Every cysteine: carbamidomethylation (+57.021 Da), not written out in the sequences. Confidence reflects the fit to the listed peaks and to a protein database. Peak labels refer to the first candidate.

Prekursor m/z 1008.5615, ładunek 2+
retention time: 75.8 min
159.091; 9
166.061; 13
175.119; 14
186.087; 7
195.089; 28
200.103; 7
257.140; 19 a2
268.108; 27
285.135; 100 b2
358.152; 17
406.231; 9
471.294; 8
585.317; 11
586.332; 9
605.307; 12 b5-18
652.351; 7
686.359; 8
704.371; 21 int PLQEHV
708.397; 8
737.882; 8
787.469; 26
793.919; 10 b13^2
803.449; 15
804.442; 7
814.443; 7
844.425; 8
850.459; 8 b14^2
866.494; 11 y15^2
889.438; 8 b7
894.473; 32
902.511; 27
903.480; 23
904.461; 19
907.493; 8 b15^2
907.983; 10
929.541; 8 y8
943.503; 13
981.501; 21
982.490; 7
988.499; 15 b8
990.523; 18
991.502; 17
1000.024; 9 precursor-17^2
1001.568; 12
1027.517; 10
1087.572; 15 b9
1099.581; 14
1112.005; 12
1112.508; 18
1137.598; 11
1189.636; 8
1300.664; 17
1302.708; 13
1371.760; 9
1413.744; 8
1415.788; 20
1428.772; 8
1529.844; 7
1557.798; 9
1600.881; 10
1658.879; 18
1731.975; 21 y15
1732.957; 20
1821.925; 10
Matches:
1. FHPLQEHVVKEELLNAL, 80%
Observed mass: 2015.108 Da

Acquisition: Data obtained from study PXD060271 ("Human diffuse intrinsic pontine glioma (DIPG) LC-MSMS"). Material from Homo sapiens was analysed. The sample: material: cells; extract: anti-Flag immunoprecipitation. Proteolytic enzyme: trypsin. Spectra were acquired by HCD fragmentation; the instrument was Q Exactive HF.